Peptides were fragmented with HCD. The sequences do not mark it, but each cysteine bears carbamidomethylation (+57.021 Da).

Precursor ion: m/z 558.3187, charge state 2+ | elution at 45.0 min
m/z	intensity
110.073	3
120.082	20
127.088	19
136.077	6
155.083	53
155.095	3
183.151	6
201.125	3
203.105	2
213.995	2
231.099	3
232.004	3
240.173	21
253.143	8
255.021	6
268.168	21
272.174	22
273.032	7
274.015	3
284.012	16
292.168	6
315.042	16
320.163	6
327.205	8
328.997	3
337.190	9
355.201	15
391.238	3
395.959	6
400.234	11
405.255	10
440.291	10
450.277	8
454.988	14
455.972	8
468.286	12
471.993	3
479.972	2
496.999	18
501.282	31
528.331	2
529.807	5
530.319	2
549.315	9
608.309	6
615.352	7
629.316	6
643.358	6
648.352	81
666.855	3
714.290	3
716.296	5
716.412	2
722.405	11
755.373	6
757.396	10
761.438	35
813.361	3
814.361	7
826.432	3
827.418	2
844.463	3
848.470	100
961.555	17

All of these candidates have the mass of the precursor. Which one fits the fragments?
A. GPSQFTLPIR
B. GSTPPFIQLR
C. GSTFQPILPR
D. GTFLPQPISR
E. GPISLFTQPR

E: GPISLFTQPR.

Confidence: 99%
Peak annotations:
* 272.174 = y2
* 400.234 = y3
* 501.282 = y4
* 648.352 = y5
* 761.438 = y6
* 848.470 = y7
* 961.555 = y8
* 529.807 = y9(2+)
* 155.083 = b2
* 268.168 = b3
* 355.201 = b4
* 468.286 = b5
* 615.352 = b6
* 844.463 = b8
* 337.190 = b4-H2O
* 450.277 = b5-H2O
* 127.088 = a2
* 240.173 = a3
* 327.205 = a4
* 440.291 = a5
* 549.315 = parent-H2O(2+)
* 201.125 = internal IS
* 120.082 = F immonium